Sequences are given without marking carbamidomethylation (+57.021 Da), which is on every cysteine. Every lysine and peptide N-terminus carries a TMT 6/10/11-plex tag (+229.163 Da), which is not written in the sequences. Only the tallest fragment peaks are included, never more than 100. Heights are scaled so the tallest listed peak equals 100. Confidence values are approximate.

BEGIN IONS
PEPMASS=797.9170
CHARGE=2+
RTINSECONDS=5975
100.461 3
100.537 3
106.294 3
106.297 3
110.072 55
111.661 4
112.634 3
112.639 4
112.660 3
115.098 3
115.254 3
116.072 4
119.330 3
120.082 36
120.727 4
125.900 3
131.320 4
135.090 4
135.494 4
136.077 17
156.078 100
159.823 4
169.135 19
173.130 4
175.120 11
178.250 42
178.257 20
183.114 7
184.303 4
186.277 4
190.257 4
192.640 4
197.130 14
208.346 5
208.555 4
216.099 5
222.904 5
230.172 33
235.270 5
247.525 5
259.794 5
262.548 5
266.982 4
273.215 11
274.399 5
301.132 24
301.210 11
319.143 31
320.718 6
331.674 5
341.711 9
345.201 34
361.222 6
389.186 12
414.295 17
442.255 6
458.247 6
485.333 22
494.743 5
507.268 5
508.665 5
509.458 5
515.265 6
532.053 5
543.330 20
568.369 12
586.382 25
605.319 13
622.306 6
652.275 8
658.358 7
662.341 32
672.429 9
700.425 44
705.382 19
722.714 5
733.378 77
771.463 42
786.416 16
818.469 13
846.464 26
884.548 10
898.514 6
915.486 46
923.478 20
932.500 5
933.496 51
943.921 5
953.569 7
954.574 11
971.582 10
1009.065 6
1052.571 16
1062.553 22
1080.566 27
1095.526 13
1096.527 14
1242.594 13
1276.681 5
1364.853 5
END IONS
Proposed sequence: DPYGAISFPVYH
Assignment confidence: confident
Monoisotopic mass: 1593.8030 Da; Measured neutral mass: 1593.819 Da
Marked peaks: 110.072 is H immonium; 120.082 is F immonium; 136.077 is Y immonium; 156.078 is y1; 169.135 is internal PV-CO; 197.130 is internal PV; 230.172 is cleaved tag; 301.132 is y2-H2O; 319.143 is y2; 345.201 is b1; 389.186 is internal PYGA; 442.255 is b2; 458.247 is y8-H2O++; 507.268 is internal FPVY; 515.265 is y4; 605.319 is b3; 662.341 is b4; 705.382 is a5; 733.378 is b5; 818.469 is a6; 846.464 is b6; 915.486 is b7-H2O; 933.496 is b7; 1052.571 is a8; 1062.553 is b8-H2O; 1080.566 is b8; 1276.681 is b10

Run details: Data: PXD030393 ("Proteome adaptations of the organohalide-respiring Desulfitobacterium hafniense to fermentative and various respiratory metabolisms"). This sample is of Desulfitobacterium hafniense DCB-2 origin. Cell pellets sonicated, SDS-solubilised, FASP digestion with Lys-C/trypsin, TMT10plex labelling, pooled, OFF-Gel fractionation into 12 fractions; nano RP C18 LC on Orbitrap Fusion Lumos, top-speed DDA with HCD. Experimental condition: strain: DCB-2; material: cells; extract: OFF-Gel peptide fraction; fraction: 05. Digestion of the proteins employed trypsin. MS instrument: Orbitrap Fusion Lumos | fragmentation: HCD.